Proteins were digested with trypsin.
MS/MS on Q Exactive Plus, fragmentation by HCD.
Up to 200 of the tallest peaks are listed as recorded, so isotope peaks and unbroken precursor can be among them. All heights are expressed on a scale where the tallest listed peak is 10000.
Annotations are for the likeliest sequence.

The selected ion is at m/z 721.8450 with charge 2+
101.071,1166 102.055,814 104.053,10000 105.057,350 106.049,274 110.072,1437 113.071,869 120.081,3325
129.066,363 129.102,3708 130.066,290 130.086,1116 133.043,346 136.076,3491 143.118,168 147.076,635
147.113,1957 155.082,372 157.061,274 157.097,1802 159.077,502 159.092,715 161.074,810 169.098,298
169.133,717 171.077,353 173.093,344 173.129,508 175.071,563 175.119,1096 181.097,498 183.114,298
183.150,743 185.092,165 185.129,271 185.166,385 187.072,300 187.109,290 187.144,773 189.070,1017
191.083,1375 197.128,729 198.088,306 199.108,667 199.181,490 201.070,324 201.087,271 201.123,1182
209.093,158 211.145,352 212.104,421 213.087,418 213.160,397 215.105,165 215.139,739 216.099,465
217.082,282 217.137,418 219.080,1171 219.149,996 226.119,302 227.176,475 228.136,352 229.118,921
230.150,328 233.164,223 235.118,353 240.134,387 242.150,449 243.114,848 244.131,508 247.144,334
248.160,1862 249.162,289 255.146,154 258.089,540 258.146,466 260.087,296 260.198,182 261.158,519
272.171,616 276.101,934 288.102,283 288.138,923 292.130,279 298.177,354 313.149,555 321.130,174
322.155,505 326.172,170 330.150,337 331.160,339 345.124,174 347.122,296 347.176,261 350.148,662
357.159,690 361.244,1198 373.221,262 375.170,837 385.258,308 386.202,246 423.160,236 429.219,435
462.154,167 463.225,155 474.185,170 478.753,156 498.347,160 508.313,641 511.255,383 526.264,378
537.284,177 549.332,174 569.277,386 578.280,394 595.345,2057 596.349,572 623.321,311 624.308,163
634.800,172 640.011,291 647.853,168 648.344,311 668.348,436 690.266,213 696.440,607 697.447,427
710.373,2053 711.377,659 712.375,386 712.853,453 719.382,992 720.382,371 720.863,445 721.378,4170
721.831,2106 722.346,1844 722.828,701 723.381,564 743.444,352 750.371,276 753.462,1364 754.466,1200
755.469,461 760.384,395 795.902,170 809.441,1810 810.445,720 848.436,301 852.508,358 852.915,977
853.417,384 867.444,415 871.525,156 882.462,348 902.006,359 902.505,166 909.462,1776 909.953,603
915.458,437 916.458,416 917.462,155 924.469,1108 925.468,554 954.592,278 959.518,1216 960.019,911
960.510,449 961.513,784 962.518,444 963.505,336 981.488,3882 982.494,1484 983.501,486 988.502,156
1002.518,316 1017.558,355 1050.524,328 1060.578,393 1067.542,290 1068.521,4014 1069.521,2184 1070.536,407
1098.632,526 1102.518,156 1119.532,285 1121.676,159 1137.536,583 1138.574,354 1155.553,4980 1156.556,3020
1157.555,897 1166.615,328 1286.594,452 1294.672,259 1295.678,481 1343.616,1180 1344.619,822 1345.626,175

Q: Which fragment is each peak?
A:
147.113 y1 +K
248.160 y2 +T
361.244 y3 +L
508.313 y4 +F
595.345 y5 +S
710.373 y6 +D
809.441 y7 +V
924.469 y8 +D
981.488 y9 +G
1068.521 y10 +S
1155.553 y11 +S
578.280 y11²⁺
1286.594 y12 +M
1343.616 y13 +G
157.097 b2 +VG
288.138 b3 +M
375.170 b4 +S
130.086 y1-NH3
230.150 y2-H2O
1137.536 y11-H2O
569.277 y11-H2O²⁺
634.800 y12-H2O²⁺
357.159 b4-H2O
129.102 a2
347.176 a4
147.076 internal-SS-CO
157.061 internal-SS-H2O
161.074 internal-GM-CO
175.071 internal-SS
187.109 internal-DV-CO
187.144 internal-LT-CO
189.070 internal-GM
191.083 internal-MS-CO
197.128 internal-LT-H2O
201.070 internal-MS-H2O
215.105 internal-DV
215.139 internal-LT
219.080 internal-MS
233.164 internal-FL-CO
258.089 internal-GMS-H2O
260.087 internal-SGD
261.158 internal-FL
276.101 internal-GMS
347.122 internal-SSGD
104.053 imm. M
120.081 imm. F
105.057 imm. M 13C
249.162 y2 13C
596.349 y5 13C
711.377 y6 13C
712.375 y6 13C2
810.445 y7 13C
925.468 y8 13C
982.494 y9 13C
983.501 y9 13C2
1069.521 y10 13C
1156.556 y11 13C
1157.555 y11 13C2
1344.619 y13 13C
1345.626 y13 13C2

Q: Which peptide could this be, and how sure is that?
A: VGMSSGDVDSFLTK (prob. 99%)

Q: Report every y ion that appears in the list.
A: y1, y2, y3, y4, y5, y6, y7, y8, y9, y10, y11, y12 and y13.

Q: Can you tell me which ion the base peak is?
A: The peak at m/z 104.053 is the ion imm. M, which here means the immonium ion of methionine.

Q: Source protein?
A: Ribosomal protein S12 (GL50803_0033862, A8BUG8, Giardia intestinalis), residues 108 to 121.